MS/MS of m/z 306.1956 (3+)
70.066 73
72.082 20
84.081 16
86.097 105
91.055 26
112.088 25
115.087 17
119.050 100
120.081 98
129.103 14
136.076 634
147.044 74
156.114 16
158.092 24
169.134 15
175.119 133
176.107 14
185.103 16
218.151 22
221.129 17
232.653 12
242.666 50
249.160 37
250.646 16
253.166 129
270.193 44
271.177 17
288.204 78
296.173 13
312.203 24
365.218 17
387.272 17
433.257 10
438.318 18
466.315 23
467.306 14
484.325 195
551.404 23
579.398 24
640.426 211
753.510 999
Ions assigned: y1 at 175.119, y2 at 288.204, y3 at 387.272, y4 at 484.325, y4++ at 242.666, y5 at 640.426, y6 at 753.510, b3 at 433.257, y1-NH3 at 158.092, y2-H2O at 270.193, y2-NH3 at 271.177, y4-H2O at 466.315, y5-NH3++ at 312.203, a2 at 249.160, P immonium at 70.066, V immonium at 72.082, L/I immonium at 86.097, R-NH3 immonium at 112.088, Y immonium at 136.076
Proposed peptide: YLRPVLR
Confidence: confident, 99%
Competing matches: n/a
Modifications: none
Elemental formula: C43H73N13O9
Precursor error: -0.5 ppm
Backbone bonds with an ion: 6 of 6
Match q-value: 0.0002
Protein match: Biotin carboxylase (SMACR_09567, A0A8S8ZG96)
Protein positions: 996-1002
Species: Sordaria macrospora
Stretches of unproven order: none

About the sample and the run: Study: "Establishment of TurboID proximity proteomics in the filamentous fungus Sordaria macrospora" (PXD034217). The sample analysed here came from Sordaria macrospora. The study establishes TurboID-based proximity labeling (BioID) in the filamentous fungus Sordaria macrospora, using the STRIPAK complex interactor SCI1 as bait. Four biological replicates of a deletion strain complemented with SCI1-TurboID and four of a control strain expressing free TurboID were biotin-boosted, and biotinylated proteins were affinity-enriched and quantified label-free. Experimental condition: material: mycelium; medium: Sordaria Westergaard's medium with 50 nM biotin and 40 mg/L arginine; time: 4 days growth; treatment: biotin boost 10 µM, 30 min; extract: biotin affinity purification (Strep-Tactin). Protease: trypsin. For these measurements the instrument was Q Exactive HF. Fragment peaks have been charge-reduced to 1+ wherever their charge could be determined.